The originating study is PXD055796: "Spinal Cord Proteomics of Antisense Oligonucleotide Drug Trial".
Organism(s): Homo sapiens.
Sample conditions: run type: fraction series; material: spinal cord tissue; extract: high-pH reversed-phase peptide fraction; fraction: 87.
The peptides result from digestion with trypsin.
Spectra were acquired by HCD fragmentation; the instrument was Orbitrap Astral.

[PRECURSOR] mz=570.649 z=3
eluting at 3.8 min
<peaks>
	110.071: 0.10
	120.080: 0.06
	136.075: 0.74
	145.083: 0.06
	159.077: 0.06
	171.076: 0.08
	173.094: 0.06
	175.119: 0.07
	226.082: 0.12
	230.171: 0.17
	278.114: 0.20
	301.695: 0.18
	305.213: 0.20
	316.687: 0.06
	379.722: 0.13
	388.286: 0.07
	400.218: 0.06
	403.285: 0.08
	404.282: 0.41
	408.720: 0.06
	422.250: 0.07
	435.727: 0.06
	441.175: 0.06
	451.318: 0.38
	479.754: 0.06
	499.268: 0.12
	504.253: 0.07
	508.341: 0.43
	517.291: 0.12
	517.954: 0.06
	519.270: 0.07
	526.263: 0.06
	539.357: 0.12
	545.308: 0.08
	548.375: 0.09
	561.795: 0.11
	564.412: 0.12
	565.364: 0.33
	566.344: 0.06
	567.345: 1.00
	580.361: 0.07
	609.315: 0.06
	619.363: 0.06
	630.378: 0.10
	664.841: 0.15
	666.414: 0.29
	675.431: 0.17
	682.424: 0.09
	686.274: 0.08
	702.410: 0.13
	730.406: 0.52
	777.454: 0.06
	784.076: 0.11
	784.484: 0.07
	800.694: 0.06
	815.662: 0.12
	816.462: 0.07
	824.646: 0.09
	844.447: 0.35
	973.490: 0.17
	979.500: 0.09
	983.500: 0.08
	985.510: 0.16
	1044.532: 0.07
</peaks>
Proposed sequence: (+304.21)-VYYNEATGGK(+304.21) (confident)
Modified residues: a TMTpro tag on the N-terminus and a TMTpro tag on K10
Share of listed intensity explained: 57%
Bonds covered: 9 of 9
Measured neutral mass: 1708.925 Da
Identified fragments:
b2 567.345
Imm-Y 136.075
b3 730.406
y2 508.341
b1 404.282
y1 451.318
b4 844.447
y3 565.364
y4 666.414
int(YN) 278.114
cleaved tag 305.213
b5 973.490
a3 702.410
a2 539.357
b6 1044.532
int(YYN) 441.175
int(TG) 159.077